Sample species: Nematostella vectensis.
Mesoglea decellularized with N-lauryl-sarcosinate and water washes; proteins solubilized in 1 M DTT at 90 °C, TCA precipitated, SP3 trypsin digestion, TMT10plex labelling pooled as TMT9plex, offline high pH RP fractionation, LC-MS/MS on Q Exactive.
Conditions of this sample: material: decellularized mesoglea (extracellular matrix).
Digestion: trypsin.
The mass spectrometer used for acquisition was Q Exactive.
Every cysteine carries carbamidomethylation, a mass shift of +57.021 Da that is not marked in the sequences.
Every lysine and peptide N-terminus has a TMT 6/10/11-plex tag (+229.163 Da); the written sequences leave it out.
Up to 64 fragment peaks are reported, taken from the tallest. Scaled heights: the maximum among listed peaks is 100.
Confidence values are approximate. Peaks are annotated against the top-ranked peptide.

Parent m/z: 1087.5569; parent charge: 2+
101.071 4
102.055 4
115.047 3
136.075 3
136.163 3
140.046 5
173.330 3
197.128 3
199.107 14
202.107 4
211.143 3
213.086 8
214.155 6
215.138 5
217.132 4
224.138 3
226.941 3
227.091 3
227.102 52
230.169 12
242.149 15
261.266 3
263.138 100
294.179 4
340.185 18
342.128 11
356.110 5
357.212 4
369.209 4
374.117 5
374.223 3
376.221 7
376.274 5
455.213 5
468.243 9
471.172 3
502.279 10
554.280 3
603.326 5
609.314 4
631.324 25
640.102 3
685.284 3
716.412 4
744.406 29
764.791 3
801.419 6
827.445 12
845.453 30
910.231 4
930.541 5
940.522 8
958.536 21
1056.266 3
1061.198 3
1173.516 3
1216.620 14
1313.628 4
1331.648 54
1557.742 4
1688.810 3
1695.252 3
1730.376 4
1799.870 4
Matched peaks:
imm(Q): 101.07
imm(E): 102.06
IT-H2O internal: 197.13
PE-CO internal: 199.11
LP internal: 211.14
DP internal: 213.09
LQ-CO internal: 214.16
IT internal: 215.14
PE internal: 227.10
intact tag: 230.17
LQ internal: 242.15
y2: 263.14
PEL internal: 340.19
EDP internal: 342.13
EED-H2O internal: 356.11
EED internal: 374.12
b2: 374.22
y3: 376.22
DPEL internal: 455.21
PELQ internal: 468.24
EEDP internal: 471.17
b3: 502.28
a4: 603.33
b4: 631.32
a5: 716.41
b5: 744.41
b6-H2O: 827.45
b6: 845.45
a7: 930.54
b7-H2O: 940.52
b7: 958.54
b9: 1216.62
b10-H2O: 1313.63
b10: 1331.65
b12: 1557.74
Proposed sequence: SGQEITLEEDPELQLPF (almost certain, 99%)
Modifications: only the fixed ones
Formula: C94[13C]4H153N20[15N]O34
Calculated mass: 2173.0993 Da
Precursor error: -0.0 ppm
Intensity explained: 83%
Cleavages seen: 11 of 16
Protein: Afadin (NEMVEDRAFT_v1g174672, A7SV26)
Protein's organism: Nematostella vectensis
Neutral mass: 2173.099 Da